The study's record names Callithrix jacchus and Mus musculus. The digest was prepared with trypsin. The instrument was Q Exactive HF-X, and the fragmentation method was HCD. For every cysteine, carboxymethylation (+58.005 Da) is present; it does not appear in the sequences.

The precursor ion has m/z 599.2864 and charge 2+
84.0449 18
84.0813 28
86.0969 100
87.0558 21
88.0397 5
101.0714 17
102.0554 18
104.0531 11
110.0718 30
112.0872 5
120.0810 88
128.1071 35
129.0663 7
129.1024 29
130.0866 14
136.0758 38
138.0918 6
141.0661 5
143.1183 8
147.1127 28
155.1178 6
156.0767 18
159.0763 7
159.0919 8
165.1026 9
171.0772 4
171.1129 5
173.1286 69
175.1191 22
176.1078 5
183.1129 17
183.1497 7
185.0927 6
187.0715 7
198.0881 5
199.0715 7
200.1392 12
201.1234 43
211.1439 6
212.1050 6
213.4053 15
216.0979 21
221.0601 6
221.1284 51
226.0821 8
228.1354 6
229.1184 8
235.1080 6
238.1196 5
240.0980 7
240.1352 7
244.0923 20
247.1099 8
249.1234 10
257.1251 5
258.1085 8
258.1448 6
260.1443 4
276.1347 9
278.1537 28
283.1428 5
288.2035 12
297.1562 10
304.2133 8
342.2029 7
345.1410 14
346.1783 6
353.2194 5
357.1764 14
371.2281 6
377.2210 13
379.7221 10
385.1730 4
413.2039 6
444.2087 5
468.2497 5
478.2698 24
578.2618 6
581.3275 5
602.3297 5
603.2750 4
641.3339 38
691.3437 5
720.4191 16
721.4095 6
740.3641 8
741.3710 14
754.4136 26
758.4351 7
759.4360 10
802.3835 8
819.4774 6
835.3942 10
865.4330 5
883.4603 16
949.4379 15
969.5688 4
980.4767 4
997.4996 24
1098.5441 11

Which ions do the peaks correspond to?
175.1191 → y1
578.2618 → y4
691.3437 → y5
346.1783 → y5++
835.3942 → y7
949.4379 → y8
249.1234 → b2
603.2750 → b6-NH3
221.1284 → a2
240.1352 → internal-GSI-H2O
258.1448 → internal-GSI
84.0449 → imm. E-H2O
86.0969 → imm. L/I
87.0558 → imm. N
102.0554 → imm. E
112.0872 → imm. R-NH3
120.0810 → imm. F

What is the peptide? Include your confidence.
TFNGSIELCR, 0.90
Looks chimeric with: VTNELYTVMK (2+), giving y1 147.1127, b2 201.1234, y2 278.1537, y3 377.2210, b4 444.2087, y4 478.2698, y5 641.3339, y6 754.4136, y7 883.4603, y8 997.4996, y9 1098.5441